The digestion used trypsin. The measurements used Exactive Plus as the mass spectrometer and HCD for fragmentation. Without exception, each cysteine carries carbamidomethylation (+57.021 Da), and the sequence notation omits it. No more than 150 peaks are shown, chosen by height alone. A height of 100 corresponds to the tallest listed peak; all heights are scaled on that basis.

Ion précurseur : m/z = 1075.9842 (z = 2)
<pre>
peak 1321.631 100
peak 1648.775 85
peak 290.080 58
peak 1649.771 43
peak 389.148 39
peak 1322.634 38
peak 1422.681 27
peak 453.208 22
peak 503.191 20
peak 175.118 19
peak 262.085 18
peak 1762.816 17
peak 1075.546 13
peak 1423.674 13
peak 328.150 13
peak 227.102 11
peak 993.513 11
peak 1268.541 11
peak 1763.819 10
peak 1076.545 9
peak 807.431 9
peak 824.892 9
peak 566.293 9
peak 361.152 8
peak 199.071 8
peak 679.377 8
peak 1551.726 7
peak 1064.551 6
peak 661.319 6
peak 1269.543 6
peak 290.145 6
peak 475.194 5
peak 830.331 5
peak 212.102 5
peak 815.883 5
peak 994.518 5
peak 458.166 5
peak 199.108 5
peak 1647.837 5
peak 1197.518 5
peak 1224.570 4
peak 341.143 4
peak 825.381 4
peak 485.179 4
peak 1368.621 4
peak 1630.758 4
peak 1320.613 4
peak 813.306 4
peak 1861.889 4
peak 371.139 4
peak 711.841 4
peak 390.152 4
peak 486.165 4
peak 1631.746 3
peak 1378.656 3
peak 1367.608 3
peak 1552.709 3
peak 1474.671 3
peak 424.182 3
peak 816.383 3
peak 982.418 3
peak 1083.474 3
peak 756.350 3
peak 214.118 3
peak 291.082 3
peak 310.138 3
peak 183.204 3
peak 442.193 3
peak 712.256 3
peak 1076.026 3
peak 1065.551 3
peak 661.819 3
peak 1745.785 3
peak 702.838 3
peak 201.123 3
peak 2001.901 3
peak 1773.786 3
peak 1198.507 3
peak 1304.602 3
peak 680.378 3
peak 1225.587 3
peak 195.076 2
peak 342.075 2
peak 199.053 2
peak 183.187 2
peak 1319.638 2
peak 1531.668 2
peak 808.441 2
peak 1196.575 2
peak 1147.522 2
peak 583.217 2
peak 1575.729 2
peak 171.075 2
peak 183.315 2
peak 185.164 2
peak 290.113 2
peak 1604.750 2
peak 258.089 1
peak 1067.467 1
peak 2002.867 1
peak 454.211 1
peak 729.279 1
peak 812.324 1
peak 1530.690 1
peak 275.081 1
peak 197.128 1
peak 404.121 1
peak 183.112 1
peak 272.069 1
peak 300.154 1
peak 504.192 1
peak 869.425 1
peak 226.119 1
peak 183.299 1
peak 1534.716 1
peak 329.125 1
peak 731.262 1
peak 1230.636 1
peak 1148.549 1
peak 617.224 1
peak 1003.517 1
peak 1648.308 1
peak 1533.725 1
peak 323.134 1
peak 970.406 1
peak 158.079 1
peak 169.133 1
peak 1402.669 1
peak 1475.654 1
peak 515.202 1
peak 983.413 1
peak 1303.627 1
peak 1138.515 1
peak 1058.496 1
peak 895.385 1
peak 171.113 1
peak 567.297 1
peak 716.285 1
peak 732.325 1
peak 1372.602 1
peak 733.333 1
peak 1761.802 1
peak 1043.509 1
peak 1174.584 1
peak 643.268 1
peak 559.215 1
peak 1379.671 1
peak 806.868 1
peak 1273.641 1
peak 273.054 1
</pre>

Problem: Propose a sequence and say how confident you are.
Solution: CEVNPETPCAWQLIYDR
How sure: near certain, 99%

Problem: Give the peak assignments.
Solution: y1 (175.118); y2 (290.145); y3 (453.208); y4 (566.293); y5 (679.377); y6 (807.431); y7 (993.513); y8 (1064.551); y9 (1224.570); y10 (1321.631); y10^2+ (661.319); y11 (1422.681); y11^2+ (711.841); y12 (1551.726); y13 (1648.775); y13^2+ (824.892); y14 (1762.816); y15 (1861.889); b2 (290.080); b3 (389.148); b4 (503.191); b6 (729.279); b7 (830.331); y10-18 (1303.627); y10-17 (1304.602); y11-18^2+ (702.838); y13-18 (1630.758); y13-18^2+ (815.883); y14-17 (1745.785); b2-18 (272.069); b3-18 (371.139); b4-18 (485.179); b4-17 (486.165); b5-17 (583.217); b6-17 (712.256); b7-18 (812.324); b7-17 (813.306); a2 (262.085); a3 (361.152); a4 (475.194); prec-17^2+ (1067.467); int(TP-28) (171.113); int(TP) (199.108); int(NP) (212.102); int(VN) (214.118); int(PE) (227.102); int(PC) (258.089); int(PET-18) (310.138); int(NPE-18) (323.134); int(PET) (328.150); int(PCA) (329.125); int(NPE) (341.143); int(NPET) (442.193); int(PCAW) (515.202); int(PCAWQ) (643.268); int(PCAWQL) (756.350); b2 isotope (291.082); b3 isotope (390.152); y3 isotope (454.211); b4 isotope (504.192); y4 isotope (567.297); y10^2+ isotope (661.819); y5 isotope (680.378); y6 isotope (808.441); y13-18^2+ isotope (816.383); y7 isotope (994.518); y8 isotope (1065.551); y10 isotope (1322.634); y11 isotope (1423.674); y13 isotope (1649.771); y14 isotope (1763.819)